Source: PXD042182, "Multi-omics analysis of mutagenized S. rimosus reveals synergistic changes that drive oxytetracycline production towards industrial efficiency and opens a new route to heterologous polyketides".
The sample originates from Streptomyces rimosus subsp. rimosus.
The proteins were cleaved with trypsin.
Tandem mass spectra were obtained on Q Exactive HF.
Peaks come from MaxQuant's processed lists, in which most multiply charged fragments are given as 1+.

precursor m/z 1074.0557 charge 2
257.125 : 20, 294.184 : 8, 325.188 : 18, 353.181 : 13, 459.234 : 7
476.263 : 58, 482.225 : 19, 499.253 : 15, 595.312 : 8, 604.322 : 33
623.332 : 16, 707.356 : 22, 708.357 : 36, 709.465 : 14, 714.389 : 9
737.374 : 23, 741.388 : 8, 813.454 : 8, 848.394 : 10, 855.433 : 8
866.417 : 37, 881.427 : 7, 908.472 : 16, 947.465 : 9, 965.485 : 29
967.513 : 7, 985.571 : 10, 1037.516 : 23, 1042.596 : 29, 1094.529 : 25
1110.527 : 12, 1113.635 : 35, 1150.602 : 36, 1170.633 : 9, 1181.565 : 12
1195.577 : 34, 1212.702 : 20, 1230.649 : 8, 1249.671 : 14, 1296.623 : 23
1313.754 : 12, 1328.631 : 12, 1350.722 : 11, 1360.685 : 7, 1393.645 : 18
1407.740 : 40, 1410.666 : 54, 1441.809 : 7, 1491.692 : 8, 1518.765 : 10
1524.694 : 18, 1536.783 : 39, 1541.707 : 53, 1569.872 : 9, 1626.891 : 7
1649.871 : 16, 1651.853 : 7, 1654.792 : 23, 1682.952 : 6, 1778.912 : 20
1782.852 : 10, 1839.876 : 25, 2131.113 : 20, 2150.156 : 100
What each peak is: y2 at 294.184, y6 at 707.356, b3 at 257.125, b5 at 499.253, b7 at 741.388, b16 at 1651.853, y11-18 at 1230.649, y14-17 at 1518.765, b4-17 at 353.181, b5-17 at 482.225, b6-17 at 595.312
Rank 1: QGAIEIEGTVIESLPNAMFK
Est. probability: 90%
Formula: C95H155N23O31S
Protein's organism: Streptomyces rimosus
Neutral mass: 2146.097 Da
Order not shown by the fragments: Q1-A3, I4-E5, I6-E7, G8-L14, P15-N16, A17-M18, F19-K20